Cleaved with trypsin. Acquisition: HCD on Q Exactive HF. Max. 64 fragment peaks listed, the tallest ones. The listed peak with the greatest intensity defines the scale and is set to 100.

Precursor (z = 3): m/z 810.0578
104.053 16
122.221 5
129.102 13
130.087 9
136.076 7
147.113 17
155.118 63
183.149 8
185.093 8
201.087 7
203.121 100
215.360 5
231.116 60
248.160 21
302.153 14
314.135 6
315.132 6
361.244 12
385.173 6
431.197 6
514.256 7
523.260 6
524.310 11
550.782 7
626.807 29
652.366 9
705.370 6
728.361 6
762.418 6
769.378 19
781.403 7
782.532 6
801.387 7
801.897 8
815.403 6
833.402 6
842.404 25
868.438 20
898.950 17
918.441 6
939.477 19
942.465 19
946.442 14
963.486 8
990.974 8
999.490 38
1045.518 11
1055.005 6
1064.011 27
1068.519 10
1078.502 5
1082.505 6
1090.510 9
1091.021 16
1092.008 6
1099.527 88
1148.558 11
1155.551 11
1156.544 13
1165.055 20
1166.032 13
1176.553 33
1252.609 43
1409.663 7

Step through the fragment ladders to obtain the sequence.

Since the precursor at m/z 810.0578 has charge 3+, its neutral mass is 2427.152 Da.

y ions: C-terminus first, starting mass water plus a proton (19.018):
y1 147.113: +128.095 = K
y2 248.160: +101.047 = T
y3 361.244: +113.084 = L/I
y4 524.310: +163.066 = Y
y5 652.366: +128.056 = Q
y6 781.403: +129.037 = E
y7 868.438: +87.035 = S
y8 939.477: +71.039 = A
y9 1068.519: +129.042 = E
y10 1155.551: +87.032 = S
y11 1252.609: +97.058 = P
Delta mass, final y ion to intact peptide (MH+): 1175.55 = a gap of unknown composition

Here is the b series, read from the N-terminus and starting from a proton (1.007):
b2 231.116: +230.109 = a gap that may be E + T, or M + V (this step gives no order)
b3 302.153: +71.037 = A
b4 431.197: +129.044 = E
b ion 1045.518: +614.321 = a gap of unknown composition
b ion 1176.553: +131.035 = M

Putting the steps together: [230.109]AE[614.321]MPSEASEQYLTK. This is not a full sequence. L stands for leucine or isoleucine, which have the same mass.

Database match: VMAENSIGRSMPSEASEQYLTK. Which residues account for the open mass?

VM weighs 230.109, for the gap of 230.109.
NSIGRS weighs 614.314, for the gap of 614.321.
Total: 2427.141 Da calculated, 2427.152 Da from the precursor.

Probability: 99%
Assignments: 203.12 a2, 1099.53 y20++, 231.12 b2, 1252.61 y11, 999.49 y18++, 1176.55 b11, 626.81 y11++, 1064.01 y19++, 842.40 y15++, 248.16 y2, 868.44 y7, 1165.06 y21++, 939.48 y8, 942.47 y17++, 147.11 y1, 898.95 y16++, 104.05 imm(M), 1091.02 y20-H2O++ 13C, 302.15 b3, 129.10 y1-H2O, 1156.54 y21-NH3++, 361.24 y3, 1148.56 a11, 1155.55 y10, 1045.52 b10, 524.31 y4, 1068.52 y9, 1090.51 y20-H2O++, 652.37 y5, 130.09 y1-NH3, 185.09 PS internal, 990.97 y18-NH3++, 136.08 imm(Y), 514.26 b10-H2O++, 781.40 y6, 201.09 AE internal, 523.26 b10++, 315.13 AEN internal, 385.17 PSEA internal, 1055.01 y19-H2O++, 833.40 y15-H2O++, 314.14 PSE internal, 1082.51 b20-NH3++, 431.20 b4